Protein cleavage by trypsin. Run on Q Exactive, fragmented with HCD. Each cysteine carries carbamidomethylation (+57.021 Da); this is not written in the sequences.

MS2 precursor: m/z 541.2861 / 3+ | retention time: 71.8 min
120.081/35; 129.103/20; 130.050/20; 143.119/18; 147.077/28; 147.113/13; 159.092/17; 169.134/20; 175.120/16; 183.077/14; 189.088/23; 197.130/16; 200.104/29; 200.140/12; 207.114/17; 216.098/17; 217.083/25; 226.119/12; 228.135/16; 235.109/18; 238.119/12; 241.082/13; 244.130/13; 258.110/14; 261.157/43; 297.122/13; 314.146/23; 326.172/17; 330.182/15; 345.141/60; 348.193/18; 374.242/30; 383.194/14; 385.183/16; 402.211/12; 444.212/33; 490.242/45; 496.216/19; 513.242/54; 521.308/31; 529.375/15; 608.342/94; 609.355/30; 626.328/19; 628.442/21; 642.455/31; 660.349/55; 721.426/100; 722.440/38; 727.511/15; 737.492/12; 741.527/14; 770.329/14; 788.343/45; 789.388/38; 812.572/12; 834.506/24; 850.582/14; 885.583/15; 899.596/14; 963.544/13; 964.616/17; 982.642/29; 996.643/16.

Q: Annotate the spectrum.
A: y6 (721.426); y5 (608.342); b3 (345.141); b7 (788.343); y2 (261.157); Imm-F (120.081); b4 (444.212); y4 (521.308); y3 (374.242); b2 (217.083); y7 (834.506); a2 (189.088); y1-H2O (129.103); internal-LSF (348.193); internal-LSF-H2O (330.182); b7-H2O (770.329); y2-NH3 (244.130); y1 (147.113); y8 (963.544)

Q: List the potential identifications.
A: SEQVSQEILSFLNK, firm

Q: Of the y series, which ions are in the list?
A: y1, y2, y3, y4, y5, y6, y7 and y8.

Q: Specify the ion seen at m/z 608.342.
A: At m/z 608.342 the ion is y5, which denotes the last 5 residues (SFLNK), charge 1+.